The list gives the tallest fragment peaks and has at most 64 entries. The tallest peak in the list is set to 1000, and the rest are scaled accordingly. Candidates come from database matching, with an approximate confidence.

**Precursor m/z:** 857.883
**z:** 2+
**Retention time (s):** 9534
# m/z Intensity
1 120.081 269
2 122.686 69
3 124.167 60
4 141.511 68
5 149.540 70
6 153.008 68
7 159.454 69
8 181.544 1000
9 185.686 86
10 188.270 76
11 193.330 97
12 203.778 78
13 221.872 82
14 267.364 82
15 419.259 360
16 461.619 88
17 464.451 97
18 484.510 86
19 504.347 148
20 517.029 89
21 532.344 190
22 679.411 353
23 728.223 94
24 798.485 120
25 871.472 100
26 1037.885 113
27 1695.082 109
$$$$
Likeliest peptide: [TMTpro]-NIFFENSM[Oxidation]DDY
P(correct): 90%
Mods: a TMTpro tag on the N-terminus and oxidation on M8; Bond coverage: 3 of 10; Protein: Protein SCAI (Scai, Q8C8N2); Protein's organism: Mus musculus; Observed mass: 1713.751 Da; Order not fixed by the main ion series: F4-Y11
Ion assignments:
ion	m/z
imm(F)	120.081
b1	419.259
a2	504.347
b2	532.344
b3	679.411

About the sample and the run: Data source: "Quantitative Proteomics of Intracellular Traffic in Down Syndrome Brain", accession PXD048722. Sample species: Mus musculus. Experimental condition: strain: Ts65Dn x B6C3F1 offspring; material: cerebral cortex synaptic fraction; extract: Triton-insoluble synaptic fraction. The protease used was trypsin. The experiment used Orbitrap Fusion as its mass spectrometer.